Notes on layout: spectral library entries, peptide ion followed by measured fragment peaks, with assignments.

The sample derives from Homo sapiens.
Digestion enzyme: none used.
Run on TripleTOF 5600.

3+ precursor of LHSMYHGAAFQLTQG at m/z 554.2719
    m/z 110.071 (I 0.38) (H immonium)
    m/z 120.081 (I 0.39) (F immonium)
    m/z 129.102 (I 0.67)
    m/z 201.138 (I 0.26)
    m/z 204.094 (I 0.36) (y2)
    m/z 251.147 (I 0.27)
    m/z 251.153 (I 0.66) (b2)
    m/z 288.128 (I 0.38)
    m/z 371.083 (I 0.56)
    m/z 380.120 (I 0.48)
    m/z 381.112 (I 0.31)
    m/z 381.124 (I 0.64)
    m/z 381.134 (I 0.28)
    m/z 510.146 (I 0.29)
    m/z 622.295 (I 0.59) (b11 2+)
    m/z 645.378 (I 0.30)
    m/z 678.831 (I 0.31) (b12 2+)
    m/z 678.844 (I 0.43)
    m/z 718.278 (I 0.34)
    m/z 745.392 (I 0.31)
    m/z 769.357 (I 0.30) (b6)
    m/z 769.364 (I 0.28)
    m/z 774.362 (I 0.44) (y14 2+)
    m/z 774.386 (I 0.26)
    m/z 795.361 (I 0.30)
    m/z 826.366 (I 0.26) (b7)
    m/z 849.293 (I 0.36)
    m/z 855.373 (I 0.28)
    m/z 881.405 (I 0.33)
    m/z 897.426 (I 0.37) (b8)
    m/z 939.462 (I 0.29)
    m/z 968.410 (I 0.46)
    m/z 968.457 (I 0.47) (b9)
    m/z 993.427 (I 0.26)
    m/z 1009.493 (I 0.27)
    m/z 1105.620 (I 0.39)
    m/z 1107.589 (I 0.37)
    m/z 1107.607 (I 0.36)
    m/z 1115.486 (I 0.61)
    m/z 1115.522 (I 0.63) (b10)
    m/z 1132.541 (I 0.35)
    m/z 1132.559 (I 0.42)
    m/z 1227.511 (I 0.26)
    m/z 1243.549 (I 0.57)
    m/z 1243.561 (I 1.00) (b11)
    m/z 1243.589 (I 0.57)
    m/z 1263.563 (I 0.43)
    m/z 1298.729 (I 0.36)
    m/z 1327.650 (I 0.29)
    m/z 1332.756 (I 0.26)
    m/z 1356.681 (I 0.29) (b12)
    m/z 1392.771 (I 0.40)
    m/z 1411.708 (I 0.29)
    m/z 1439.663 (I 0.47)
    m/z 1439.709 (I 0.63) (b13-H2O)
    m/z 1457.723 (I 0.44) (b13)
    m/z 1659.781 (I 0.74)
    m/z 1659.838 (I 0.37)
    m/z 1659.877 (I 0.37)
    m/z 1659.904 (I 0.37)
    m/z 1659.948 (I 0.50)
    m/z 1893.587 (I 0.32)
    m/z 2397.231 (I 0.40)
    m/z 2818.250 (I 0.29)
Conf.: 99%